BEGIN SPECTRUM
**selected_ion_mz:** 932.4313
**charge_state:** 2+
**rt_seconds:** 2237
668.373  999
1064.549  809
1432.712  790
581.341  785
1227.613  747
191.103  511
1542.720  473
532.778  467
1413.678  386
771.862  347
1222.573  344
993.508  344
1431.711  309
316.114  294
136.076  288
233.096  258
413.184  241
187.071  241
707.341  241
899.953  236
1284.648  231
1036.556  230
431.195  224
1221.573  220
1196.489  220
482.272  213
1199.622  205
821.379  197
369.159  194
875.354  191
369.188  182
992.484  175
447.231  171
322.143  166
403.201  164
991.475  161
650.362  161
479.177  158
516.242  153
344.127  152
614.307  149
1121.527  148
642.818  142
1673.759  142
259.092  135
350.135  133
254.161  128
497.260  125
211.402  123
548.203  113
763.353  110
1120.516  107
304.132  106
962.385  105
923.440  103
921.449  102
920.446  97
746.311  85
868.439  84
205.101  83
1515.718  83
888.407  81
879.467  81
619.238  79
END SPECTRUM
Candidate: RPDIVSPGGNAYGEEMTA
Certainty: very high
Mods: none
Elemental formula: C78H122N22O29S
Explained intensity: 65%
Cleavages seen: 13 of 17
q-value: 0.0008
Protein: Allophycocyanin alpha chain (apcA, Q01951)
Cleavage: one end was not made by the enzyme
Residues whose order the peaks leave open: R1-P2, P7-G9, T17-A18
Fragment assignments: {"Imm-Y": 136.076, "int GE": 187.071, "y2": 191.103, "int MT-CO": 205.101, "int MT": 233.096, "b2": 254.161, "int EE": 259.092, "y3-H2O": 304.132, "int GEE": 316.114, "y3": 322.143, "int YGE": 350.135, "b3": 369.188, "int YGEE": 479.177, "b4": 482.272, "b10++": 497.260, "b11++": 532.778, "b5": 581.341, "b12++": 614.307, "y6-H2O": 619.238, "b13++": 642.818, "b6-H2O": 650.362, "b6": 668.373, "b14++": 707.341, "b15-NH3++": 763.353, "b15++": 771.862, "b9": 879.467, "b10": 993.508, "a11": 1036.556, "b11": 1064.549, "y12": 1196.489, "a12": 1199.622, "b12": 1227.613, "b14": 1413.678, "b15": 1542.720, "b16": 1673.759}

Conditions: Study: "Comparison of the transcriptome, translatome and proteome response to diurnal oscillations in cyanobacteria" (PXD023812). Material from Synechocystis sp. PCC 6803 substr. GT-I was analysed. Sample details: strain: PCC 6803 substrain GT-I; material: cells; medium: BG-11; setting: turbidostat photobioreactor, artificial day-night light regime, 7% CO2. Digestion of the proteins employed trypsin. Setup: Q Exactive HF, HCD.